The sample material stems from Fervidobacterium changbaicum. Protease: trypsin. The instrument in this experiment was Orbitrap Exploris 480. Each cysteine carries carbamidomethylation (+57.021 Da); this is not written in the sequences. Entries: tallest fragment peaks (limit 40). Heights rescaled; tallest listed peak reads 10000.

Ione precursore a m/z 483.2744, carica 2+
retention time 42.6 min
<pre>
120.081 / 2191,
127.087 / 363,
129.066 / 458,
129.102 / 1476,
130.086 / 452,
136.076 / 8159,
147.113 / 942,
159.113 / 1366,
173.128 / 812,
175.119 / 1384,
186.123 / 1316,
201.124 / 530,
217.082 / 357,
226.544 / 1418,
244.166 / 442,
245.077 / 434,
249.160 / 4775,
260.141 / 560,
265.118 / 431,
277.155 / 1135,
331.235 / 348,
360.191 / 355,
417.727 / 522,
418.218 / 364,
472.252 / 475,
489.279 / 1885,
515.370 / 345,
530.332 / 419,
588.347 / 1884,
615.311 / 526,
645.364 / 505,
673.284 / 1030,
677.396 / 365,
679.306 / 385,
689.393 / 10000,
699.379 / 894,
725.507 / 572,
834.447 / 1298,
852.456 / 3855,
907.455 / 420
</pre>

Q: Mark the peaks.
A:
immonium Y: 136.076
int TV-CO: 173.128
y1: 175.119
int TV: 201.124
a2: 249.160
int YT: 265.118
b2: 277.155
b3-H2O: 360.191
y7-H2O++: 417.727
y7-NH3++: 418.218
y4-NH3: 472.252
y4: 489.279
y5: 588.347
y6: 689.393
y7-H2O: 834.447
y7: 852.456

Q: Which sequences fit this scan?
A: IYTVNSLR
Est. probability: 0.99